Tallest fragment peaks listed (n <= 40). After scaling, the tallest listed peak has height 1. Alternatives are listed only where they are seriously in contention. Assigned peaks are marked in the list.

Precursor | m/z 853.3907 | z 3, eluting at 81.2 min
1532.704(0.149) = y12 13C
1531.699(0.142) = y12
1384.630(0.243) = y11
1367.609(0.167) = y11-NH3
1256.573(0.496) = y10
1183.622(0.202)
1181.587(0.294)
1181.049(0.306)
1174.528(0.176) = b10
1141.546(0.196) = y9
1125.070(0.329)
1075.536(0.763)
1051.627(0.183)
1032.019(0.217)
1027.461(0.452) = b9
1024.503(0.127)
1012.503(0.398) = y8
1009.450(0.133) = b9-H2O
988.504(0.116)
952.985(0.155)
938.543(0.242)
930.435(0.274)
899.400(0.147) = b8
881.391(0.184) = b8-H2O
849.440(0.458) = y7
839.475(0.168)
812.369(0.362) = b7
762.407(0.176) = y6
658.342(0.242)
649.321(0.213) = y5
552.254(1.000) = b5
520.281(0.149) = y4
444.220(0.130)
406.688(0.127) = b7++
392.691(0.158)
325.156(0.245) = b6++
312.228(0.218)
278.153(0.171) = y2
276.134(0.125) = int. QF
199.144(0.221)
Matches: {"HSVNNPYSQFQDEYSLEEIMK": "confident, 99%"}
Elemental formula: C112H164N28O39S | Precursor mass error: +2.8 ppm | Bond coverage: 14 of 20 | Protein match: Sterol carrier protein 2 (Scp2, G3GW11) | Protein positions: 191-211 | Measured neutral mass: 2557.150 Da

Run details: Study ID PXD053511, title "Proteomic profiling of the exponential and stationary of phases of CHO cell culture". The sample comes from Cricetulus griseus. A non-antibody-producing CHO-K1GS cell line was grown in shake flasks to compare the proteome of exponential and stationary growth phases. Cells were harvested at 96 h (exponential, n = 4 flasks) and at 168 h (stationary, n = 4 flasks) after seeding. Conditions of this sample: strain: CHO-K1GS (non-antibody producing); material: cell pellet; medium: CD FortiCHO with 4 mM L-glutamine; treatment: cycloheximide before harvest; dose: 100 µg/ml for 5 min; time: 96 h (exponential phase). Digestion enzyme: trypsin. Measured on Orbitrap Eclipse (HCD).